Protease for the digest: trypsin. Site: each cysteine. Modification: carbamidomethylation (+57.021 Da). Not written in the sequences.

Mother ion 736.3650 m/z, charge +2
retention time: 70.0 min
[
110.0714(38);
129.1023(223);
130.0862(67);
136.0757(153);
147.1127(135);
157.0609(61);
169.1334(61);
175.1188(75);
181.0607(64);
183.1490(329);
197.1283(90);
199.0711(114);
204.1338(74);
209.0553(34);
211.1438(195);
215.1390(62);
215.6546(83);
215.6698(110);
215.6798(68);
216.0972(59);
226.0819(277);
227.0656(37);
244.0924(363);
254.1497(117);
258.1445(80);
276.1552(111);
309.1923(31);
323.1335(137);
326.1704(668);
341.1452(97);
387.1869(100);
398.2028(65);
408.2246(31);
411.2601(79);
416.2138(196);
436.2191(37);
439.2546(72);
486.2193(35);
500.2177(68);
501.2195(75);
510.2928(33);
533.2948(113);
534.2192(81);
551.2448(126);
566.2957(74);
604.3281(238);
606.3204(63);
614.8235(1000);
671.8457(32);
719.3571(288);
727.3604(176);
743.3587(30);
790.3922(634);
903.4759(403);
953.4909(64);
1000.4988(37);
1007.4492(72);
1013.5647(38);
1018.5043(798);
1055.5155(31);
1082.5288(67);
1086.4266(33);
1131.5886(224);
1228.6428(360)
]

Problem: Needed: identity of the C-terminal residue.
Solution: The residue is lysine (K).

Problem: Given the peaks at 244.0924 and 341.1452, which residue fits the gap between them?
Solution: The difference is 97.0528, which corresponds to proline (P), residue mass 97.0528.

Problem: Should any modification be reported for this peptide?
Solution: No modification to report.

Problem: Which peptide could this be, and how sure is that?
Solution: ENPLDIADAKEEK
P(correct): 0.99

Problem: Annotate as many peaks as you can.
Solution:
129.1023: y1-H2O
130.0862: y1-NH3
147.1127: y1
183.1490: internal-PL-CO
211.1438: internal-PL
216.0972: a2
226.0819: b2-H2O
227.0656: b2-NH3
244.0924: b2
258.1445: y2-H2O
276.1552: y2
323.1335: b3-H2O
326.1704: internal-PLD
341.1452: b3
387.1869: y3-H2O
436.2191: b4-H2O
439.2546: internal-PLDI
510.2928: internal-PLDIA
533.2948: y4
551.2448: b5-H2O
566.2957: y10(2+)
604.3281: y5
614.8235: y11(2+)
671.8457: y12(2+)
719.3571: y6
727.3604: precursor-H2O(2+)
790.3922: y7
903.4759: y8
1000.4988: y9-H2O
1018.5043: y9
1131.5886: y10
1228.6428: y11

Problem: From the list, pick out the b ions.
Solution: b2 and b3.

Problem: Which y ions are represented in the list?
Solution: y1, y2, y4, y5, y6, y7, y8, y9, y10, y11 and y12.